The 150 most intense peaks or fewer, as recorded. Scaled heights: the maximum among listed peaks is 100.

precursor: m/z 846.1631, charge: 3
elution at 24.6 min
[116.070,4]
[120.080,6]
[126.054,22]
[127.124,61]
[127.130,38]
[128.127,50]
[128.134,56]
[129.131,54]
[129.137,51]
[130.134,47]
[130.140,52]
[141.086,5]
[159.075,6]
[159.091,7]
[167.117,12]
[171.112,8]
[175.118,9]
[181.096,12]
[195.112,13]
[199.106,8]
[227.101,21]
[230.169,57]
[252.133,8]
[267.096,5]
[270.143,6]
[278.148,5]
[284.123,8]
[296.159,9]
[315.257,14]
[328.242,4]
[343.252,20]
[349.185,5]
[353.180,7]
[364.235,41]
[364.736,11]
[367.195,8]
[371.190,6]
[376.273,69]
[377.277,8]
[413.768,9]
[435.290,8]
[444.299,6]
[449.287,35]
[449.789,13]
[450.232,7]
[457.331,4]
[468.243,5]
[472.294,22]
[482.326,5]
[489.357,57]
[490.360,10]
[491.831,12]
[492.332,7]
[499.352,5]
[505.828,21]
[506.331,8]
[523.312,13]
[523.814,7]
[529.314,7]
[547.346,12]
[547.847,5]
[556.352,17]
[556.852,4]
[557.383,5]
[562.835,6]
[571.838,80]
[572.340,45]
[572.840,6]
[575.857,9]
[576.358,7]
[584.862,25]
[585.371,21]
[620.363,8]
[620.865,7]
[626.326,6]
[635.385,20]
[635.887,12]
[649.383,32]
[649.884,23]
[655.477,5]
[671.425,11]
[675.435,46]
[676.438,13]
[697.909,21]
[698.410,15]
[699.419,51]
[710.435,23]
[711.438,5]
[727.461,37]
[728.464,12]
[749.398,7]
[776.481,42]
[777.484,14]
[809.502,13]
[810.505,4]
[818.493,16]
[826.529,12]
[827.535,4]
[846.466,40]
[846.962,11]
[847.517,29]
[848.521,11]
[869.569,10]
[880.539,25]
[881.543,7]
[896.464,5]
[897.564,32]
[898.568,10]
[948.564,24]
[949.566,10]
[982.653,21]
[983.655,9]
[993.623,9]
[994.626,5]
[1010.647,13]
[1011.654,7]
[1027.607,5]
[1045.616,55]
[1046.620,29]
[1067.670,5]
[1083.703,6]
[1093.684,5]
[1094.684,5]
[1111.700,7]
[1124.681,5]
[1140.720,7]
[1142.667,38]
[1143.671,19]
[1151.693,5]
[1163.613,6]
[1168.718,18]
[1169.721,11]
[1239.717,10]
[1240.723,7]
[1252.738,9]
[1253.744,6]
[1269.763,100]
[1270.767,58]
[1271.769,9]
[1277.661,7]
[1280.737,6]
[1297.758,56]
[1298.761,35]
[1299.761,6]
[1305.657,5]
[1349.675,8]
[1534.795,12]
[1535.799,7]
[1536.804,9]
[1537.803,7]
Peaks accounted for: 376.273 is y1; 489.357 is y2; 675.435 is y3; 776.481 is y4; 948.564 is y6; 1045.616 is y7; 523.312 is y7²⁺; 1142.667 is y8; 571.838 is y8²⁺; 1239.717 is y9; 620.363 is y9²⁺; 343.252 is b1; 499.352 is b2; 727.461 is b4; 364.235 is b4²⁺; 826.529 is b5; 413.768 is b5²⁺; 897.564 is b6; 449.287 is b6²⁺; 1010.647 is b7; 505.828 is b7²⁺; 1111.700 is b8; 556.352 is b8²⁺; 1168.718 is b9; 584.862 is b9²⁺; 1297.758 is b10; 649.383 is b10²⁺; 697.909 is b11²⁺; 1027.607 is y7-H2O; 562.835 is y8-H2O²⁺; 482.326 is b2-NH3; 710.435 is b4-NH3; 809.502 is b5-NH3; 880.539 is b6-NH3; 993.623 is b7-NH3; 1093.684 is b8-H2O; 547.346 is b8-H2O²⁺; 1151.693 is b9-NH3; 575.857 is b9-H2O²⁺; 1280.737 is b10-NH3; 315.257 is a1; 869.569 is a6; 982.653 is a7; 1083.703 is a8; 1140.720 is a9; 1269.763 is a10; 159.075 is TG internal; 167.117 is PP-CO internal; 171.112 is VA internal; 181.096 is PT-H2O internal; 195.112 is PP internal; 199.106 is PT internal; 227.101 is EP internal; 252.133 is PTA-H2O internal; 270.143 is PTA internal; 278.148 is PPT-H2O internal; 284.123 is GEP internal; 296.159 is PPT internal; 367.195 is PPTA internal; 371.190 is PTAT internal; 468.243 is PPTAT internal; 159.091 is Imm-W; 230.169 is tag ion; 127.124 is reporter; 127.130 is reporter; 128.127 is reporter; 128.134 is reporter; 129.131 is reporter; 129.137 is reporter; 130.134 is reporter; 130.140 is reporter; 364.736 is b4²⁺ 13C; 377.277 is y1 13C; 449.789 is b6²⁺ 13C; 490.360 is y2 13C; 506.331 is b7²⁺ 13C; 523.814 is y7²⁺ 13C; 547.847 is b8-H2O²⁺ 13C; 556.852 is b8²⁺ 13C; 572.340 is y8²⁺ 13C; 572.840 is y8²⁺ 13C2; 576.358 is b9-H2O²⁺ 13C; 620.865 is y9²⁺ 13C; 649.884 is b10²⁺ 13C; 676.438 is y3 13C; 698.410 is b11²⁺ 13C; 711.438 is b4-NH3 13C; 728.464 is b4 13C; 777.484 is y4 13C; 810.505 is b5-NH3 13C; 827.535 is b5 13C; 881.543 is b6-NH3 13C; 898.568 is b6 13C; 949.566 is y6 13C; 983.655 is a7 13C; 994.626 is b7-NH3 13C; 1011.654 is b7 13C; 1046.620 is y7 13C; 1094.684 is b8-H2O 13C; 1143.671 is y8 13C; 1169.721 is b9 13C; 1240.723 is y9 13C; 1270.767 is a10 13C; 1271.769 is a10 13C2; 1298.761 is b10 13C; 1299.761 is b10 13C2
Candidate sequences:
1. [TMT6plex]-LRLDVAITGEPPPTATWLK[TMT6plex]	99%
Mods: a TMT 6/10/11-plex tag on the N-terminus and a TMT 6/10/11-plex tag on K19
Calculated monoisotopic mass: 2535.4830 Da
Precursor error: -6.1 ppm
Intensity explained: 82%
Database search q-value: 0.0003
Stretches of unproven order: L3-D4, T14-A15

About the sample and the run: The protease here was trypsin. Fragmentation mode: HCD.